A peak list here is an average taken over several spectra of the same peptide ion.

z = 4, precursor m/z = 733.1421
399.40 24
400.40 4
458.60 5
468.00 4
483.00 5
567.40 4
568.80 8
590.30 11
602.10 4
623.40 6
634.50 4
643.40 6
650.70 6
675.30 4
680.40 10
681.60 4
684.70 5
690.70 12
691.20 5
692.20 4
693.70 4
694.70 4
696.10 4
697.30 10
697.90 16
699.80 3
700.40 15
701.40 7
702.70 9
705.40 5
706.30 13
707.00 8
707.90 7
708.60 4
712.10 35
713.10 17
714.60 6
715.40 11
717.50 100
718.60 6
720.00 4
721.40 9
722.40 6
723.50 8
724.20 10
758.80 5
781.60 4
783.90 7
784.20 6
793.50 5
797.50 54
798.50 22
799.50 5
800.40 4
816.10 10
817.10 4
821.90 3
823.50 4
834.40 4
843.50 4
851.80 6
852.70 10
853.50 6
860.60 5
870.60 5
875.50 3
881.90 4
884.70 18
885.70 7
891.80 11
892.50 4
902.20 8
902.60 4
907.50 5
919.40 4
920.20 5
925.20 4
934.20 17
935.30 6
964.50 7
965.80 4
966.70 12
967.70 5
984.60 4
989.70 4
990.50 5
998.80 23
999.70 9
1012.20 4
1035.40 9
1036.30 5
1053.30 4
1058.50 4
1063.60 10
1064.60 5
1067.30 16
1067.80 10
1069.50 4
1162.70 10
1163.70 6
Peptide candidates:
1) TRPLVLINGVVHDM[+15.9949]TGFEHPGGQGLLR	0.99
Elemental formula: C129H209N39O37S
Calculated mass: 2928.5392 Da
Share of listed intensity explained: 35%
Bond coverage: 11 of 26
Organism: Schizosaccharomyces pombe
Order not fixed by the main ion series: T1-V5, D13-E18, G22-R27
Labelled peaks:
399.40 → y8^2+
567.40 → b5
643.40 → y6
680.40 → b6
681.60 → b6 13C
700.40 → y7
701.40 → y7 13C
712.10 → b19^3+
793.50 → b7
797.50 → y8
798.50 → y8 13C
816.10 → y15^2+
884.70 → y16^2+
907.50 → b8
934.20 → b17^2+ or y17^2+
964.50 → b9
998.80 → b18^2+
1063.60 → b10 or y10
1067.30 → b19^2+
1162.70 → b11
1163.70 → b11 13C

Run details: Origin (species): Schizosaccharomyces pombe. Fragmentation was carried out by CID. Low-resolution MS/MS; allow 0.5 m/z on fragment masses.